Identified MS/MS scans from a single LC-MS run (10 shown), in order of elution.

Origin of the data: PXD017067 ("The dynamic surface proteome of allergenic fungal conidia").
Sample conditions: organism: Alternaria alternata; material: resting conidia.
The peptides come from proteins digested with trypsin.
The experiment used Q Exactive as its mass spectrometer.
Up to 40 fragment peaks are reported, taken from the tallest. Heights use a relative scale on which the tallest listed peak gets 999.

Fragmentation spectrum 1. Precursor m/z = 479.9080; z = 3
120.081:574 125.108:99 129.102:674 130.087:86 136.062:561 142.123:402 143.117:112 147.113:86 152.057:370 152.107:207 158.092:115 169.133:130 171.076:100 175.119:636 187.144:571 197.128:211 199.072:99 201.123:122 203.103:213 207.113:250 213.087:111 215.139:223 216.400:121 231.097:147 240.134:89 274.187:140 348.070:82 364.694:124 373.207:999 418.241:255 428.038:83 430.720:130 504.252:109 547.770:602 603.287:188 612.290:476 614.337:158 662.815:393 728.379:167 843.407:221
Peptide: LTESFDNGRGSVR
Confidence: firm, 99%
Modifications: none
Theoretical neutral mass: 1436.7008 Da
Error: +0.9 ppm
Intensity explained: 65%
Peak identities:
mz,ion
120.081,F immonium
158.092,y1-NH3
175.119,y1
187.144,a2
197.128,b2-H2O
203.103,internal TE-CO
213.087,internal TE-H2O
215.139,b2
231.097,internal TE
274.187,y2
364.694,y7-NH3 2+
373.207,y7 2+
418.241,y4
430.720,y8 2+
504.252,y9 2+
547.770,y10 2+
603.287,y11-H2O 2+
612.290,y11 2+
614.337,y6-NH3
662.815,y12 2+
728.379,y7-NH3
843.407,y8-NH3

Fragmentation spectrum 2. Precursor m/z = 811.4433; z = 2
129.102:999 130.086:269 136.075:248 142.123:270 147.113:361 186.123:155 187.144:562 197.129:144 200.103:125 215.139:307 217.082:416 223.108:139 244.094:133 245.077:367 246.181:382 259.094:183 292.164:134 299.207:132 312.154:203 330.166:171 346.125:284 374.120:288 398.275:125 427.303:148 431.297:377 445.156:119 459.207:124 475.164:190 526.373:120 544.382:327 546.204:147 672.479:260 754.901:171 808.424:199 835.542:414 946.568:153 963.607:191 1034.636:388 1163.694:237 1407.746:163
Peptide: ITDEEAQYKLGKVK
Confidence: firm, 99%
Modifications: none
Theoretical neutral mass: 1620.8723 Da
Error: -0.1 ppm
Intensity explained: 88%
Protein: 40S ribosomal protein S4 (AA0117_g1946, A0A177E256)
Peak identities:
mz,ion
129.102,y1-H2O
130.086,y1-NH3
136.075,Y immonium
147.113,y1
186.123,internal GK
187.144,a2
197.129,b2-H2O
200.103,internal AQ
215.139,b2
217.082,internal TD
245.077,internal DE
246.181,y2
259.094,internal EE
292.164,internal YK
299.207,internal KLG
312.154,b3-H2O
330.166,b3
346.125,internal TDE
374.120,internal DEE
398.275,internal LGKV
427.303,internal KLGK
431.297,y4
445.156,internal DEEA
459.207,b4
475.164,internal TDEE
544.382,y5
672.479,y6
754.901,y13 2+
835.542,y7
946.568,y8-NH3
963.607,y8
1034.636,y9
1407.746,y12

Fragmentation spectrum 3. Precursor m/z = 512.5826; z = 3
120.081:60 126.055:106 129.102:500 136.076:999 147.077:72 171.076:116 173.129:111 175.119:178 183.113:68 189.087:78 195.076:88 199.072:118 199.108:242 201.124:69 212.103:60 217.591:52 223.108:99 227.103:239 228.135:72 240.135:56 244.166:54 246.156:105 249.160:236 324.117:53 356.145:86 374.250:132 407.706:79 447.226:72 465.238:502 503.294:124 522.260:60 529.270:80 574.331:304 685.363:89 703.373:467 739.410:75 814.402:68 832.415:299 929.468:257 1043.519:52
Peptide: ESYINPEEAEKAR
Confidence: firm, 99%
Modifications: none
Theoretical neutral mass: 1534.7264 Da
Error: -0.2 ppm
Intensity explained: 70%
Peak identities:
mz,ion
136.076,Y immonium
175.119,y1
189.087,a2
199.072,b2-H2O
199.108,internal PE-CO
212.103,internal NP
227.103,internal PE
228.135,internal IN
246.156,y2
356.145,internal PEE
374.250,y3
407.706,y7-H2O 2+
465.238,y8 2+
503.294,y4
522.260,y9 2+
574.331,y5
685.363,y6-H2O
703.373,y6
814.402,y7-H2O
832.415,y7
929.468,y8
1043.519,y9

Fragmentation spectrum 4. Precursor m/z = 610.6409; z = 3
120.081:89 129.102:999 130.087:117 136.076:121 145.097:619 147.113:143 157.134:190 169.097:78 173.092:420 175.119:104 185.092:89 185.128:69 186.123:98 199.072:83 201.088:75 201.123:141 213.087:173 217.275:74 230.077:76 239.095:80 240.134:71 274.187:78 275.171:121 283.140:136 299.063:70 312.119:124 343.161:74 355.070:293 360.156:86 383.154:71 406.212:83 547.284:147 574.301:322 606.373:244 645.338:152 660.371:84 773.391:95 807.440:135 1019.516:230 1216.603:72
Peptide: TALGDGVAEDKQAPAMGAK
Confidence: good, 90%
Modifications: none
Theoretical neutral mass: 1828.8989 Da
Error: +1.1 ppm
Intensity explained: 54%
Peak identities:
mz,ion
129.102,y1-H2O
130.087,y1-NH3
145.097,a2
147.113,y1
173.092,b2
201.123,y2-NH3
230.077,internal GDG
240.134,internal APA
275.171,y3
343.161,internal LGDG
406.212,y4
574.301,y6
645.338,y7
773.391,y8
1216.603,y12

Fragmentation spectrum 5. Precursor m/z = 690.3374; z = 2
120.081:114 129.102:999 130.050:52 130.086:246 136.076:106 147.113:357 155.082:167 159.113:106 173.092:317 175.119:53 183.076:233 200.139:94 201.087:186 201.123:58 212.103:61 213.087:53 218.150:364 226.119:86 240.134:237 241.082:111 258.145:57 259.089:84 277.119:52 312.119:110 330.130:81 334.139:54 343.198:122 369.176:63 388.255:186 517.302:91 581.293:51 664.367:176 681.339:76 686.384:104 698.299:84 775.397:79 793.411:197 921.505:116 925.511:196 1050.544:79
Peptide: EAEEKEFEGLAK
Confidence: firm, 99%
Modifications: none
Theoretical neutral mass: 1378.6616 Da
Error: -1.0 ppm
Intensity explained: 77%
Peak identities:
mz,ion
120.081,F immonium
129.102,y1-H2O
130.086,y1-NH3
147.113,y1
173.092,a2
183.076,b2-H2O
200.139,y2-H2O
201.087,b2
201.123,y2-NH3
218.150,y2
240.134,internal EK-H2O
258.145,internal EK
277.119,internal EF
312.119,b3-H2O
330.130,b3
334.139,internal FEG
388.255,y4
517.302,y5
581.293,y10-H2O 2+
664.367,y6
681.339,precursor-H2O 2+
698.299,b6-H2O
775.397,y7-H2O
793.411,y7
921.505,y8
1050.544,y9

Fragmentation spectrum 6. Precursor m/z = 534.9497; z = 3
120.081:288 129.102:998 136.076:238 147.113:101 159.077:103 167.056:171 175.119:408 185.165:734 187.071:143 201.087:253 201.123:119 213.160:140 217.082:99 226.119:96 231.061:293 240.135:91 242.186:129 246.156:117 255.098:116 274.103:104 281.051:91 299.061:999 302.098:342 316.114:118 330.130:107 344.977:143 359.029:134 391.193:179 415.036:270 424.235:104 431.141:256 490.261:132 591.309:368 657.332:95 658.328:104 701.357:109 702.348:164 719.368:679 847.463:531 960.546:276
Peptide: IVDDAELKQTVSER
Confidence: firm, 99%
Modifications: none
Theoretical neutral mass: 1601.8261 Da
Error: +0.8 ppm
Intensity explained: 47%
Peak identities:
mz,ion
175.119,y1
185.165,a2
213.160,b2
302.098,internal DDA
316.114,internal DAE
330.130,internal VDD
391.193,y3
424.235,y7 2+
431.141,internal DDAE
490.261,y4
591.309,y5
701.357,y6-H2O
702.348,y6-NH3
719.368,y6
847.463,y7
960.546,y8

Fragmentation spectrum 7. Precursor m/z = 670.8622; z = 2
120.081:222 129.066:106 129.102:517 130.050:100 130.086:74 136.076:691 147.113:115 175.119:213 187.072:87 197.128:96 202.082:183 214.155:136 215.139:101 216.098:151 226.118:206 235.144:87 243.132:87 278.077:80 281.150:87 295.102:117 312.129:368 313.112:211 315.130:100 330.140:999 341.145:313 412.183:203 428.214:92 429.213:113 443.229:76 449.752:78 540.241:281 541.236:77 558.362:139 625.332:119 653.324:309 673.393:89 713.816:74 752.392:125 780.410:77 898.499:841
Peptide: NSQIPQDAQLVK
Confidence: firm, 99%
Modifications: none
Theoretical neutral mass: 1339.7096 Da
Error: +0.2 ppm
Intensity explained: 61%
Peak identities:
mz,ion
129.102,y1-H2O
130.086,y1-NH3
147.113,y1
202.082,b2
312.129,b3-H2O
313.112,b3-NH3
315.130,internal QDA
330.140,b3
341.145,internal PQD
412.183,internal PQDA
428.214,internal DAQL
443.229,b4
449.752,y8 2+
540.241,internal PQDAQ
558.362,y5
653.324,internal PQDAQL
673.393,y6
898.499,y8

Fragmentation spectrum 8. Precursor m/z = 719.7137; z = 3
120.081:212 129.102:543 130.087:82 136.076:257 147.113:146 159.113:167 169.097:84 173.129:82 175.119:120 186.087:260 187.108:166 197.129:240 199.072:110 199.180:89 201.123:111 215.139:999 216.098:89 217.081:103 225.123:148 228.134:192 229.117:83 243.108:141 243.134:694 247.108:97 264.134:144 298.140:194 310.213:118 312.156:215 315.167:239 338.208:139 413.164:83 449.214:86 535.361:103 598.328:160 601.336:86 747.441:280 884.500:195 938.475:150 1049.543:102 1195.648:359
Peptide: ELIESVQYPVDHPDKFLK
Confidence: good, 90%
Modifications: none
Theoretical neutral mass: 2156.1154 Da
Error: +1.8 ppm
Intensity explained: 76%
Protein: AAA ATPase (AA0117_g7251, A0A177DV76)
Peak identities:
mz,ion
120.081,F immonium
129.102,y1-H2O
130.087,y1-NH3
136.076,Y immonium
147.113,y1
159.113,internal SV-CO
169.097,internal SV-H2O
187.108,internal SV
197.129,internal PV
199.072,internal ES-H2O
215.139,a2
217.081,internal ES
225.123,b2-H2O
228.134,internal VQ
243.134,b2
312.156,internal PVD
315.167,internal SVQ
338.208,b3-H2O
449.214,internal PVDH
535.361,y4
598.328,y10 2+
601.336,internal PDKFL
747.441,y6
884.500,y7
1195.648,y10

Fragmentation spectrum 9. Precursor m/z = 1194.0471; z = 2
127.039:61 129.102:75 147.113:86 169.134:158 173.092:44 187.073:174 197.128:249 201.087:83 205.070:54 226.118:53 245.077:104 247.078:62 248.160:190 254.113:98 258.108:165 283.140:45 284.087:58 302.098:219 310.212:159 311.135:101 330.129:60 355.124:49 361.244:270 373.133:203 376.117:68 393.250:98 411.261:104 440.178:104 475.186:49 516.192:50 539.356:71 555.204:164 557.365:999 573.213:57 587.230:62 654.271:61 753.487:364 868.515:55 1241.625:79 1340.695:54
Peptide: EAAGEDVDMEVDEEDPVPVLTK
Confidence: good, 90%
Modifications: none
Theoretical neutral mass: 2386.0734 Da
Error: +2.6 ppm
Intensity explained: 92%
Protein: AAA ATPase (AA0117_g7251, A0A177DV76)
Peak identities:
mz,ion
129.102,y1-H2O
147.113,y1
169.134,internal PV-CO
173.092,a2
187.073,internal GE
197.128,internal PV
201.087,b2
245.077,internal ED
248.160,y2
254.113,b3-H2O
258.108,internal AGE
284.087,internal GED-H2O
302.098,internal GED
310.212,internal PVL
311.135,b4-H2O
330.129,internal DVD
361.244,y3
373.133,internal AGED
376.117,internal DME
393.250,internal PVPV
411.261,internal PVLT
440.178,b5-H2O
475.186,internal VDME
539.356,y5-H2O
555.204,b6-H2O
557.365,y5
573.213,b6
654.271,b7-H2O
753.487,y7
868.515,y8
1241.625,y11
1340.695,y12

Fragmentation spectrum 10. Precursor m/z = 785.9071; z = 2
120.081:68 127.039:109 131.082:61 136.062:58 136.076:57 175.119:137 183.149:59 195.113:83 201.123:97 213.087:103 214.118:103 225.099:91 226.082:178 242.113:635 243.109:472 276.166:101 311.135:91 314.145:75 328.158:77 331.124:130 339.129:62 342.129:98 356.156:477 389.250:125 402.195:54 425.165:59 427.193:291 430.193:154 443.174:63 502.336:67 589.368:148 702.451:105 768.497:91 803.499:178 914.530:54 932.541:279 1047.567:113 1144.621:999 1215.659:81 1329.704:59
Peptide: [Acetyl]-AQNAPDETLSLLTR
Confidence: firm, 99%
Modifications: acetylation on the N-terminus
Theoretical neutral mass: 1569.7999 Da
Error: -0.1 ppm
Intensity explained: 79%
Protein: Roadblock/LAMTOR2 domain-containing protein (AA0117_g7607, A0A177E2T5)
Peak identities:
mz,ion
175.119,y1
201.123,internal LS
213.087,internal PD
214.118,a2
242.113,b2
243.109,internal QN
276.166,y2
314.145,internal QNA
328.158,a3
339.129,b3-NH3
342.129,internal PDE
356.156,b3
389.250,y3
427.193,b4
443.174,internal PDET
502.336,y4
589.368,y5
702.451,y6
803.499,y7
914.530,y8-H2O
932.541,y8
1047.567,y9
1144.621,y10
1215.659,y11
1329.704,y12